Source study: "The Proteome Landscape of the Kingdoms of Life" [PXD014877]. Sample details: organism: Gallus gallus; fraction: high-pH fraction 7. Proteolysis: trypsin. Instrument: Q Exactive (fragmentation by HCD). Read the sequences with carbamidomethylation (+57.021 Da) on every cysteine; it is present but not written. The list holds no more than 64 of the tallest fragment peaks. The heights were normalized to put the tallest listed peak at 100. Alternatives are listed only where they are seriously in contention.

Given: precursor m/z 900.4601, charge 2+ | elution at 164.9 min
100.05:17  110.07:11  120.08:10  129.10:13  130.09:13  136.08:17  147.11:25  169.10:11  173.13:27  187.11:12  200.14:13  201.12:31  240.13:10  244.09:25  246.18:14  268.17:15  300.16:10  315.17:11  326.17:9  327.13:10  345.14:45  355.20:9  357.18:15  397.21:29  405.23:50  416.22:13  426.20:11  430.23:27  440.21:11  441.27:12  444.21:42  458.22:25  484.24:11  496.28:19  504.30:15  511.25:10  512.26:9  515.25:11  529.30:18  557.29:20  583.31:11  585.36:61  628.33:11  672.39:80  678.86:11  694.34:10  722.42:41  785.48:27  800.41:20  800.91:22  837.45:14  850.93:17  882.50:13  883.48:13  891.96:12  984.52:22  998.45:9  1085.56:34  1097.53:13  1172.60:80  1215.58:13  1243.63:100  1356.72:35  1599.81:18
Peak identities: y1+ = 147.11 | y2+ = 246.18 | y5+ = 585.36 | y6+ = 722.42 | y7+ = 837.45 | y8+ = 984.52 | y9+ = 1085.56 | y10+ = 1172.60 | y11+ = 1243.63 | y12+ = 1356.72 | y12++ = 678.86 | y15+ = 1599.81 | y15++ = 800.41 | y16++ = 850.93 | b2+ = 201.12 | b4+ = 315.17 | b5+ = 444.21 | b6+ = 557.29 | b7+ = 628.33 | b12+ = 1215.58 | y1-H2O+ = 129.10 | y1-NH3+ = 130.09 | b3-H2O+ = 240.13 | b5-H2O+ = 426.20 | a2+ = 173.13 | a6+ = 529.30 | int GGE = 244.09 | int GEI = 300.16 | int TGGE = 345.14 | int GGEI = 357.18 | immonium H = 110.07 | immonium F = 120.08 | y15++ isotope = 800.91
Peptide candidates:
- VTGGEIASTFDHPELVK | 0.99
Modified residues: none; Formula: C80H126N20O27; Theoretical neutral mass: 1798.9101 Da; Matched intensity: 61%; Backbone bonds with an ion: 13 of 16; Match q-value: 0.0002; Specificity: one end was not made by the enzyme